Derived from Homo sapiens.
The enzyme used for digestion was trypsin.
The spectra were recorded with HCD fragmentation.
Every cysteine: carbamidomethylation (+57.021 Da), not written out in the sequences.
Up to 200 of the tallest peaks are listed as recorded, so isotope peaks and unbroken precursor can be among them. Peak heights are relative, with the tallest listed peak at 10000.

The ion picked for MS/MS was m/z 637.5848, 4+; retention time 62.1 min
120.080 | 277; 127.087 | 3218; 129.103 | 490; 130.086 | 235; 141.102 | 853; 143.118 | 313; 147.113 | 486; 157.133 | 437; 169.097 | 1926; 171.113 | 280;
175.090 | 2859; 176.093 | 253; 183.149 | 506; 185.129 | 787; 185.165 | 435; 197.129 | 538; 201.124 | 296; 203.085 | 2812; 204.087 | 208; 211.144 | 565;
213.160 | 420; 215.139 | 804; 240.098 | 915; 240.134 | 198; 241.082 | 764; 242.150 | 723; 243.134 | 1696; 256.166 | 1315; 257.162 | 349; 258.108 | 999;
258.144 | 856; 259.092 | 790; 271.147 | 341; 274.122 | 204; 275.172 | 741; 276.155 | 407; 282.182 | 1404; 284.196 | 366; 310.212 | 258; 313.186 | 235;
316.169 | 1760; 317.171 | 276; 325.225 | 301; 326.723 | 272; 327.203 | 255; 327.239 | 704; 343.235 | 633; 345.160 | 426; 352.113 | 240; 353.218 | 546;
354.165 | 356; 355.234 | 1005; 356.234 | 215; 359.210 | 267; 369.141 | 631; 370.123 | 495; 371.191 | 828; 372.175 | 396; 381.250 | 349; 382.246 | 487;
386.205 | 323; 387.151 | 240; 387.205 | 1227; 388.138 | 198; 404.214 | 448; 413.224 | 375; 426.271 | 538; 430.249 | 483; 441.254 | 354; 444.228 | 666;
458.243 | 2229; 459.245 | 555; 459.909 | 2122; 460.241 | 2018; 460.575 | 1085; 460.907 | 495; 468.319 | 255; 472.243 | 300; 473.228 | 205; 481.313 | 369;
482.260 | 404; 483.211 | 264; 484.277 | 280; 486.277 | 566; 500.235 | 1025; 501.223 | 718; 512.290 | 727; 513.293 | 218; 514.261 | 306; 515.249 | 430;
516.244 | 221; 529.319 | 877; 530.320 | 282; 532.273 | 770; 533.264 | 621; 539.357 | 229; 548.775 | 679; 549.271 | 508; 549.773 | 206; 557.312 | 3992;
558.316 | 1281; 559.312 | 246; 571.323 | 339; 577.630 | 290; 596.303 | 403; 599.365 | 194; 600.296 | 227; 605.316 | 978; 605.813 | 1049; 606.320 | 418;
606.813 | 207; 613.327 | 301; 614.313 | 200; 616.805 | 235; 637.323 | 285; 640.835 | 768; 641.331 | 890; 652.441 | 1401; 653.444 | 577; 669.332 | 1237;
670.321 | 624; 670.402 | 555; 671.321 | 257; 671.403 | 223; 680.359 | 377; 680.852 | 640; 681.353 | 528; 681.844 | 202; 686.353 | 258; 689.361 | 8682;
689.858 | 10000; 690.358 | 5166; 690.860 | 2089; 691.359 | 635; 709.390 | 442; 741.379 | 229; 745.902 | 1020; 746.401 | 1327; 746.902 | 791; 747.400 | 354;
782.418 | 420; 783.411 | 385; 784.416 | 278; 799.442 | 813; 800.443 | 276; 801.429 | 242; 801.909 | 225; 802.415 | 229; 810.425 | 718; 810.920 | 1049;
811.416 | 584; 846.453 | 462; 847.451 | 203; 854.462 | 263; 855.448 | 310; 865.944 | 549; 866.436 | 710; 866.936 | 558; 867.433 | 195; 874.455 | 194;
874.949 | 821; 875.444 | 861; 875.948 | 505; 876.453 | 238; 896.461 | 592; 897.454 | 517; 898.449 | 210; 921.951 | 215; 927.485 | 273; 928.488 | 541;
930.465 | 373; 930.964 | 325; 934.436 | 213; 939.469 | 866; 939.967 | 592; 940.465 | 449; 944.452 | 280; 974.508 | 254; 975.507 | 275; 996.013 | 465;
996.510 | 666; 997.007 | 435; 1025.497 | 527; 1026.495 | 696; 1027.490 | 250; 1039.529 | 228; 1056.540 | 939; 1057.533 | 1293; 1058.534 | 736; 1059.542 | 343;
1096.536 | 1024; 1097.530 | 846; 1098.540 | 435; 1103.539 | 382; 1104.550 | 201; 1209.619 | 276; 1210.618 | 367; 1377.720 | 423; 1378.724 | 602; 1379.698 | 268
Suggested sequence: AMLAAVLEQ(deam)ELPALAENLHQEQK (prob. 99%)
Mods: deamidation on Q9
Precursor mass error: +2.0 ppm
Organism: Homo sapiens
Precursor neutral mass: 2546.310 Da
Assigned peaks: {"147.113": "y1", "275.172": "y2", "404.214": "y3", "532.273": "y4", "669.332": "y5", "782.418": "y6", "896.461": "y7", "1025.497": "y8", "1096.536": "y9", "548.775": "y9²⁺", "1209.619": "y10", "605.316": "y10²⁺", "640.835": "y11²⁺", "1377.720": "y12", "689.361": "y12²⁺", "459.909": "y12³⁺", "745.902": "y13²⁺", "810.425": "y14²⁺", "874.949": "y15²⁺", "939.469": "y16²⁺", "996.013": "y17²⁺", "203.085": "b2", "316.169": "b3", "387.205": "b4", "458.243": "b5", "557.312": "b6", "670.402": "b7", "799.442": "b8", "928.488": "b9", "1057.533": "b10", "129.103": "y1-H2O", "130.086": "y1-NH3", "257.162": "y2-H2O", "258.144": "y2-NH3", "386.205": "y3-H2O", "514.261": "y4-H2O", "515.249": "y4-NH3", "596.303": "y10-H2O²⁺", "680.359": "y12-H2O²⁺", "680.852": "y12-NH3²⁺", "801.429": "y14-H2O²⁺", "801.909": "y14-NH3²⁺", "865.944": "y15-H2O²⁺", "866.436": "y15-NH3²⁺", "930.465": "y16-H2O²⁺", "175.090": "a2", "359.210": "a4", "430.249": "a5", "529.319": "a6", "141.102": "internal PA-CO", "143.118": "internal AV-CO", "157.133": "internal LA-CO", "169.097": "internal PA", "171.113": "internal AV", "183.149": "internal LP-CO", "185.129": "internal LA", "185.165": "internal VL-CO", "211.144": "internal LP", "213.160": "internal VL", "215.139": "internal LE-CO", "240.098": "internal QE-H2O", "241.082": "internal EQ(deam)-H2O", "242.150": "internal AAV", "243.134": "internal LE", "256.166": "internal LAA", "258.108": "internal QE", "259.092": "internal EQ(deam)", "282.182": "internal LPA", "284.196": "internal AVL", "353.218": "internal PALA", "354.165": "internal LEQ(deam)-H2O", "355.234": "internal LAAV", "370.123": "internal EQ(deam)E-H2O", "372.175": "internal LEQ(deam)", "388.138": "internal EQ(deam)E", "482.260": "internal PALAE", "501.223": "internal LEQ(deam)E", "176.093": "a2 iso1", "204.087": "b2 iso1", "317.171": "b3 iso1", "356.234": "internal LAAV iso1", "459.245": "b5 iso1", "460.241": "y12³⁺ iso1", "460.575": "y12³⁺ iso2", "460.907": "y12³⁺ iso3", "530.320": "a6 iso1", "558.316": "b6 iso1", "605.813": "y10²⁺ iso1", "606.320": "y10²⁺ iso2", "641.331": "y11²⁺ iso1", "671.403": "b7 iso1", "681.353": "y12-NH3²⁺ iso1", "689.858": "y12²⁺ iso1", "690.358": "y12²⁺ iso2", "690.860": "y12²⁺ iso3", "746.401": "y13²⁺ iso1", "746.902": "y13²⁺ iso2", "747.400": "y13²⁺ iso3", "800.443": "b8 iso1", "802.415": "y14-NH3²⁺ iso1", "810.920": "y14²⁺ iso1", "811.416": "y14²⁺ iso2", "866.936": "y15-NH3²⁺ iso1", "867.433": "y15-NH3²⁺ iso2", "875.444": "y15²⁺ iso1", "875.948": "y15²⁺ iso2", "876.453": "y15²⁺ iso3", "930.964": "y16-H2O²⁺ iso1", "939.967": "y16²⁺ iso1", "940.465": "y16²⁺ iso2", "996.510": "y17²⁺ iso1", "997.007": "y17²⁺ iso2", "1058.534": "b10 iso1", "1059.542": "b10 iso2", "1210.618": "y10 iso1", "1378.724": "y12 iso1"}